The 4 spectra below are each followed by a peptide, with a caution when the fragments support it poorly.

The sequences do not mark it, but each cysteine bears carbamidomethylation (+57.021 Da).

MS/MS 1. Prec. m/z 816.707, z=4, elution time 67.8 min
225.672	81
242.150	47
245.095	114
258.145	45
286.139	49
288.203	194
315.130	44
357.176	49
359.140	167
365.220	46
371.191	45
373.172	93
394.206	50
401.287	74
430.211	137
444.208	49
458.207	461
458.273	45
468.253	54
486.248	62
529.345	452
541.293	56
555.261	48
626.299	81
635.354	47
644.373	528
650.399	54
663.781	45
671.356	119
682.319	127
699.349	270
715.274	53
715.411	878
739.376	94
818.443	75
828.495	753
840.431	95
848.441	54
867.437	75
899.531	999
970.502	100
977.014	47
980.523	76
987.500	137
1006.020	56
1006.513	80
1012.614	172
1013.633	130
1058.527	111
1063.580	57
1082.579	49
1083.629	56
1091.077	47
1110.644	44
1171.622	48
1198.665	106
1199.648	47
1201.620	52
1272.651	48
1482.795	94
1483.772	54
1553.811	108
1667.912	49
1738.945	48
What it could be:
* AGIPM(+15.99)NVPALTINKVCLSGLDAIALADQLIR, very high
Neutral mass: 3262.799 Da | Residues the ladder does not order: A1-I3, P4-V7, P8-A9, T11-C16, L17-G19, L20-D21, I30-R31
What each peak is: 899.531 = y8, 715.411 = y6, 828.495 = y7, 644.373 = y5, 458.207 = int(PM(+15.99)NV), 529.345 = y4, 699.349 = b7, 288.203 = y2, 1012.614 = y9, 359.140 = int(PM(+15.99)N), 682.319 = b7-NH3, 671.356 = a7, 245.095 = int(PM(+15.99)), 373.172 = int(SGLD), 626.299 = int(PM(+15.99)NVPA), 980.523 = b10, 867.437 = b9, 401.287 = y3, 848.441 = b16²⁺, 357.176 = int(DQL), 286.139 = int(GLD), 555.261 = int(PM(+15.99)NVP), 635.354 = b7-CH4SO, 977.014 = b19²⁺, 1091.077 = b21²⁺, 242.150 = b3, 258.145 = int(LSG), 371.191 = int(DAIA), 315.130 = int(ADQ)

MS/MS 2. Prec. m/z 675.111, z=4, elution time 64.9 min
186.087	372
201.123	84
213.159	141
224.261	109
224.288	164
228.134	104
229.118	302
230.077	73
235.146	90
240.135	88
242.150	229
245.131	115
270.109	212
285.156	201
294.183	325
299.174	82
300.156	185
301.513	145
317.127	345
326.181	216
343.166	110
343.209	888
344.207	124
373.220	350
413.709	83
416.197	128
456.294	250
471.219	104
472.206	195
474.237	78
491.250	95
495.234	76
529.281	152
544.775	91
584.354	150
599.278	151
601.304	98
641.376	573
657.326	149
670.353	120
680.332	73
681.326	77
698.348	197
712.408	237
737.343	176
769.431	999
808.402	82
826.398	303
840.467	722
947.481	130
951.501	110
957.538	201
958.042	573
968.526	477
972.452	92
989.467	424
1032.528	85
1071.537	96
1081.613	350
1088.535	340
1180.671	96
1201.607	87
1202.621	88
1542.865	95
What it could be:
* AGIGGDQVQYVIMGQVLQAGAGQIPAR, very high
Neutral mass: 2696.415 Da | Residues the ladder does not order: A1-I3, G5-D6, M13-Q15, P25-R27
What each peak is: 769.431 = y8, 343.209 = y3, 840.467 = y9, 641.376 = y6, 968.526 = y10, 989.467 = b10, 186.087 = int(GQ), 1081.613 = y11, 317.127 = int(MGQ), 1088.535 = b11, 826.398 = b9, 456.294 = y4, 712.408 = y7, 242.150 = b3, 326.181 = y3-NH3, 285.156 = int(GQV), 698.348 = b8, 599.278 = b7, 584.354 = y5, 213.159 = int(VI), 416.197 = int(MGQV), 670.353 = a8, 245.131 = int(IM), 951.501 = y10-NH3, 228.134 = int(QV), 471.219 = b6, 1180.671 = y12, 972.452 = b10-NH3, 1202.621 = b12 iso1, 1201.607 = b12, 808.402 = b9-H2O, 299.174 = b4, 681.326 = b8-NH3, 230.077 = int(GGD), 680.332 = b8-H2O

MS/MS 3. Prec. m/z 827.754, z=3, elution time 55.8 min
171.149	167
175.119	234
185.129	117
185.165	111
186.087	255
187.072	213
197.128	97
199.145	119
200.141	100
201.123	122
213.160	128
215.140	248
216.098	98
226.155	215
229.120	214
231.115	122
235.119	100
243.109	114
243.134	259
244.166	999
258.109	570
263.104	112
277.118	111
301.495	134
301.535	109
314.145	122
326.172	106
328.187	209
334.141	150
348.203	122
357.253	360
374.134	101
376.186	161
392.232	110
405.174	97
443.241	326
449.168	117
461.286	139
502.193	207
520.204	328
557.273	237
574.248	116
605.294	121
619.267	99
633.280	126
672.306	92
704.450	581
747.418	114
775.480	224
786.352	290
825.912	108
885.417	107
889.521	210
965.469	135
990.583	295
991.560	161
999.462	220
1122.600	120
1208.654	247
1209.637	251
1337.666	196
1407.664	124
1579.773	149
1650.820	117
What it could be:
* AGEFDIVVAGGQESMTNAPHLLPK, very high
Neutral mass: 2480.240 Da | Residues the ladder does not order: A1-E3, G10-Q12, S14-M15, P19-L21, P23-K24
What each peak is: 244.166 = y2, 704.450 = y6, 258.109 = b3, 357.253 = y3, 520.204 = b5, 990.583 = y9, 186.087 = int(AGG), 1208.654 = y11, 775.480 = y7, 226.155 = y2-H2O, 889.521 = y8, 328.187 = int(DIV), 502.193 = b5-H2O, 1337.666 = y12, 376.186 = int(FDI), 334.141 = int(GEF), 1579.773 = y15, 461.286 = int(PHLL), 633.280 = b6, 314.145 = int(AGGQ), 348.203 = int(PHL), 605.294 = a6, 449.168 = int(GEFD), 1650.820 = y16, 243.109 = int(GGQ), 825.912 = y16²⁺, 405.174 = b4

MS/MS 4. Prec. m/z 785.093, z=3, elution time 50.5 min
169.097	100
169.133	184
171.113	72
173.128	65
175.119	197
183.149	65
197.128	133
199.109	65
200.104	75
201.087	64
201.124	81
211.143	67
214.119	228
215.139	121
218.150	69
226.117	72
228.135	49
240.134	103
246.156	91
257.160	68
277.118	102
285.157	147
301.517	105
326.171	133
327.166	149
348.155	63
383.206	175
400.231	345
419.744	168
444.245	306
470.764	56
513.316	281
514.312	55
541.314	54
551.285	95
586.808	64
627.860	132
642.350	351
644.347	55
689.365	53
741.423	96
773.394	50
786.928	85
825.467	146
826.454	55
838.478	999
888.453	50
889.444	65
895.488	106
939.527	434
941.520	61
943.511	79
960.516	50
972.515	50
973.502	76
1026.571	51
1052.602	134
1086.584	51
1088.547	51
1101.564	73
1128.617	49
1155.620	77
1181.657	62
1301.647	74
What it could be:
* AAAAQKNGLFEAEITPVEIPQR, moderate
* AAAAQKNGIFEAEITPVEIPQR, very low
Neutral mass: 2352.257 Da
What each peak is (best match): 838.478 = y7, 939.527 = y8, 642.350 = y5, 400.231 = y3, 513.316 = y4, 214.119 = b3, 175.119 = y1, 169.133 = int(PV-CO), 383.206 = y3-NH3, 419.744 = y7²⁺, 285.157 = b4, 825.467 = b9, 1052.602 = y9, 197.128 = int(PV), 326.171 = int(PVE), 215.139 = int(IT), 277.118 = int(FE), 741.423 = y6, 551.285 = b11²⁺, 200.104 = int(AQ), 1301.647 = b13, 1101.564 = b11, 226.117 = int(PQ), 171.113 = int(GL), 257.160 = y4²⁺, 211.143 = int(IP), 199.109 = int(TP), 183.149 = int(IP-CO), 201.087 = int(EA), 586.808 = b12²⁺, 348.155 = int(FEA), 1181.657 = y10, 541.314 = b6, 972.515 = b10

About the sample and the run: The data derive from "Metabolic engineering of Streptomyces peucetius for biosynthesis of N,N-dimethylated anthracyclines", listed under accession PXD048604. Biological source: Streptomyces peucetius subsp. caesius. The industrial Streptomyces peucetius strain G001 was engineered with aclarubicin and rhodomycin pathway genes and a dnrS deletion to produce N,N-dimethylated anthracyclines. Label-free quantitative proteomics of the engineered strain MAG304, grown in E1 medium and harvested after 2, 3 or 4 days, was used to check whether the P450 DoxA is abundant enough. Peptides were generated by digestion with trypsin. Acquisition: HCD on Q Exactive HF.